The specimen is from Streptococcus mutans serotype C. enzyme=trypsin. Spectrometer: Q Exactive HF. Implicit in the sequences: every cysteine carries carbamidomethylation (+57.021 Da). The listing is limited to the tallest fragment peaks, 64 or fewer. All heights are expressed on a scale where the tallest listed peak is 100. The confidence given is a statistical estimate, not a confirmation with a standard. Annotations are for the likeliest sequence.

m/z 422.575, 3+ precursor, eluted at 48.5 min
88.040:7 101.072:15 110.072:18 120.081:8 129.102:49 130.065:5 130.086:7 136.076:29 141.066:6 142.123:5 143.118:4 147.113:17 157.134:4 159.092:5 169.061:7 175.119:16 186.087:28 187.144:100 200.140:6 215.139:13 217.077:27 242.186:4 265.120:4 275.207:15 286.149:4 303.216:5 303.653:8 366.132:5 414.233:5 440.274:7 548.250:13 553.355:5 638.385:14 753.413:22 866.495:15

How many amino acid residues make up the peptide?
It contains 11 residues.

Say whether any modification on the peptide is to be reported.
No, nothing to report.

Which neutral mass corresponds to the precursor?
It comes to 1264.703 Da, via (m/z − 1.00728) × 3.

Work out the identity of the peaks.
147.113: y(1); 275.207: y(2); 638.385: y(5); 753.413: y(6); 866.495: y(7); 215.139: b(2); 129.102: y(1)-H2O; 130.086: y(1)-NH3; 187.144: a(2); 186.087: internal AN; 242.186: internal IK; 366.132: internal DSY; 88.040: immonium D; 136.076: immonium Y

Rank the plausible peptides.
{"TLANLDSYIKK": 0.99}

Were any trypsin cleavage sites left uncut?
1: after K10.

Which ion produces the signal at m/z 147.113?
What appears at m/z 147.113 is y(1), namely the last residue (K), charge 1+.

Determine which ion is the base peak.
What appears at m/z 187.144 is a(2), namely the first 2 residues (TL), charge 1+, minus CO.

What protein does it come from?
Extracellular solute-binding protein (IGS65_008825, A0AAX1K1Z1), residues 117 to 127.